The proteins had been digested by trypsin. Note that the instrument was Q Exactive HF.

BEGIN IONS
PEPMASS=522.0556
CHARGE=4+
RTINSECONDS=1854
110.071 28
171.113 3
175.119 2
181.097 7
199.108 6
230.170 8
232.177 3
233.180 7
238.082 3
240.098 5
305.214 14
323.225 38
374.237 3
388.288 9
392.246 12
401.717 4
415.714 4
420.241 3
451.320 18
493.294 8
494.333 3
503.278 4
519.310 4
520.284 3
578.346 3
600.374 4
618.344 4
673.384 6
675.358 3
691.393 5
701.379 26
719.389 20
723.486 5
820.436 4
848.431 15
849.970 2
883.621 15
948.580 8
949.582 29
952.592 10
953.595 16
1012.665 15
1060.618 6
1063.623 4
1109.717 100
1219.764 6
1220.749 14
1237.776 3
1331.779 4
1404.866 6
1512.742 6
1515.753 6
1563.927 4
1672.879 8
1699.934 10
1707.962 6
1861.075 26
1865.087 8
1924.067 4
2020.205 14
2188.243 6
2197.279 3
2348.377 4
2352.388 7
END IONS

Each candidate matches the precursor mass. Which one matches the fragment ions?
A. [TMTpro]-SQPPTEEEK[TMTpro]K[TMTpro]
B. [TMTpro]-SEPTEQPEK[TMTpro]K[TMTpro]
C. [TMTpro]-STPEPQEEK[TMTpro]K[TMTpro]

The answer is B, [TMTpro]-SEPTEQPEK[TMTpro]K[TMTpro].

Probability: 0.99
What each peak is:
171.113 → internal PT-28
181.097 → internal PT-18
199.108 → internal PT
305.214 → intact tag
392.246 → b1
451.320 → y1
493.294 → a2
503.278 → b2-18
618.344 → b3
691.393 → a4
701.379 → b4-18
719.389 → b4
820.436 → a5
848.431 → b5
883.621 → y2
1012.665 → y3
1109.717 → y4
1219.764 → y5-18
1220.749 → y5-17
1237.776 → y5